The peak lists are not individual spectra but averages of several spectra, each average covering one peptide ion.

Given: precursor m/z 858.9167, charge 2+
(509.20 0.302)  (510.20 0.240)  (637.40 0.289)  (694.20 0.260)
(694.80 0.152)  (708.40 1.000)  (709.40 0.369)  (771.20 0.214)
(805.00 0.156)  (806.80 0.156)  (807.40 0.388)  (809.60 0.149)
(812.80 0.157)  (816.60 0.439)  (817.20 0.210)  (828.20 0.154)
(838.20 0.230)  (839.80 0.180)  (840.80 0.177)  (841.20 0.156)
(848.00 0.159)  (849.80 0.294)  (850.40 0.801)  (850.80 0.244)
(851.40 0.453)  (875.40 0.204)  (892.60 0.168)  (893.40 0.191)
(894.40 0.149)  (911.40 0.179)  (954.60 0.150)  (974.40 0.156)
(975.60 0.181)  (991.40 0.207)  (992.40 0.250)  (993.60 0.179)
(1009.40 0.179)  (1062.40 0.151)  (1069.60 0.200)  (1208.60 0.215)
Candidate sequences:
1) SLETAM[Oxidation]NFVAQNTFK	90%
Molecular formula: C75H117N19O25S; Calculated mass: 1715.8189 Da
Assignments: 509.20: y4, 637.40: y5, 708.40: y6, 709.40: y6 13C, 807.40: y7, 850.40: precursor-H2O^2, 893.40: b8-NH3, 954.60: y8, 991.40: b9-H2O, 992.40: b9-NH3, 993.60: b9-NH3 13C, 1009.40: b9, 1062.40: b10-H2O, 1208.60: b11

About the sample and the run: Sample source (organism): Danio rerio. MS/MS fragmentation: CID. The fragment scans are low resolution (about ±0.5 m/z).